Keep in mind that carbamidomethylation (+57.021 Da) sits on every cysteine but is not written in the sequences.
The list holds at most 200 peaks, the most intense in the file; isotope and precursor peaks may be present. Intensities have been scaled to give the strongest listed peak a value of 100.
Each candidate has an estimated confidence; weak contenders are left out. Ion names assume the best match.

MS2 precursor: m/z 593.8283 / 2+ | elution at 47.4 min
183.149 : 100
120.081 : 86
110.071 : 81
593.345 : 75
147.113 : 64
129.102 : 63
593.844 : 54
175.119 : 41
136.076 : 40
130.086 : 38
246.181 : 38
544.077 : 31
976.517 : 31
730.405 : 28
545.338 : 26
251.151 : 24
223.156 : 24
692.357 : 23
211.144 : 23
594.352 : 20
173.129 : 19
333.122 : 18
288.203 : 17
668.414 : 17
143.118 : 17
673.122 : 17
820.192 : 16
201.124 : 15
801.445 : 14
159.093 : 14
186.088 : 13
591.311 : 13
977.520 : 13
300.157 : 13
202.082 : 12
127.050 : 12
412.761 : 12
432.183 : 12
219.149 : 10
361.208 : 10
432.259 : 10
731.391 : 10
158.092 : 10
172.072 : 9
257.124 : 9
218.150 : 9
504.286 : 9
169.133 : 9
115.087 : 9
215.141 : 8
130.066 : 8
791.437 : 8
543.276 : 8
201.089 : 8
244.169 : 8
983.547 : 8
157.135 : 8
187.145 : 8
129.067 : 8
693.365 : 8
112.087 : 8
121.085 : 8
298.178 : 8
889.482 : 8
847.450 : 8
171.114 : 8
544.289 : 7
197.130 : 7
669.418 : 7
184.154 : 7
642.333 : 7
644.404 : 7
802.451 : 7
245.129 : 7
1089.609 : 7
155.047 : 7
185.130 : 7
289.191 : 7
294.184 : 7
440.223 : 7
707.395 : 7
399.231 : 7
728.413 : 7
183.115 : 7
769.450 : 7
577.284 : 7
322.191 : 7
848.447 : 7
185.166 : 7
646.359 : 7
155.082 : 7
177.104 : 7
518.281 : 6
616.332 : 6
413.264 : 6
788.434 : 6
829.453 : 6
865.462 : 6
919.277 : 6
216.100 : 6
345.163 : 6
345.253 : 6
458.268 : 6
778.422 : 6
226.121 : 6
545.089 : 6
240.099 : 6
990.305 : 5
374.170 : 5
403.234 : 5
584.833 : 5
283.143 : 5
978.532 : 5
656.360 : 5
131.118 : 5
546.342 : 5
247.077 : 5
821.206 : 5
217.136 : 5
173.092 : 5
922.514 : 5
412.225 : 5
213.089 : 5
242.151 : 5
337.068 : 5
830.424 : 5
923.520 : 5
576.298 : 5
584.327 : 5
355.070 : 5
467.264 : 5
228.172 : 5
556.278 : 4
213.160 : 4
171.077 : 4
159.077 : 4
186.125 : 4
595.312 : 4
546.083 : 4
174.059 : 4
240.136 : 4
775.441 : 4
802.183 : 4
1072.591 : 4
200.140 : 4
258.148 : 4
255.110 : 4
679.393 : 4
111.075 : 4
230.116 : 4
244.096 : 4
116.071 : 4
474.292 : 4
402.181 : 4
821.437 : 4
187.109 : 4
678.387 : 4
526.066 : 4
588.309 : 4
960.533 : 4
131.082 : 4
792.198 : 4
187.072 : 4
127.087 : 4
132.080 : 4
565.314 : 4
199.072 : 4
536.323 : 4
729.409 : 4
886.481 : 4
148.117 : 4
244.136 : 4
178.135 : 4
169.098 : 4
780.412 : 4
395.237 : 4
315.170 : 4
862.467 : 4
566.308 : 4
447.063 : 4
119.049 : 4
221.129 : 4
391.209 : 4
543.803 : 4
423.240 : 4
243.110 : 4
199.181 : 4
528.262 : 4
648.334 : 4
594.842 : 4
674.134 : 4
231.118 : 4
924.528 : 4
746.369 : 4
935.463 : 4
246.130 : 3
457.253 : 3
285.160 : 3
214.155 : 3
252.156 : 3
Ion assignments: {"147.113": "y1+", "246.181": "y2+", "361.208": "y3+", "545.338": "y5+", "644.404": "y6+", "775.441": "y7+", "889.482": "y8+", "976.517": "y9+", "1089.609": "y10+", "211.144": "b2+", "298.178": "b3+", "412.225": "b4+", "642.333": "b6+", "129.102": "y1-H2O+", "130.086": "y1-NH3+", "228.172": "y2-H2O+", "1072.591": "y10-NH3+", "183.149": "a2+", "584.833": "precursor-H2O++", "300.157": "internal IAD", "315.170": "internal ISN", "333.122": "internal SNM", "345.163": "internal NMV", "148.117": "y1+ isotope", "184.154": "a2+ isotope", "546.342": "y5+ isotope", "977.520": "y9+ isotope"}
Hits:
#1 PISNMVIADVK - almost certain
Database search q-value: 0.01 | Protein: Alpha-2-macroglobulin (A2M, G1SQ70) | Position in protein: 1367-1377 | Protein's organism: Oryctolagus cuniculus | Observed mass: 1185.642 Da

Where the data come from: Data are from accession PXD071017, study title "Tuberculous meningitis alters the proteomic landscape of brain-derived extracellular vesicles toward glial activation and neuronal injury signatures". Sample from Oryctolagus cuniculus. Conditions of this sample: material: brain-derived extracellular vesicles. The protein sample was treated with trypsin for digestion. Recorded on Orbitrap Exploris 240.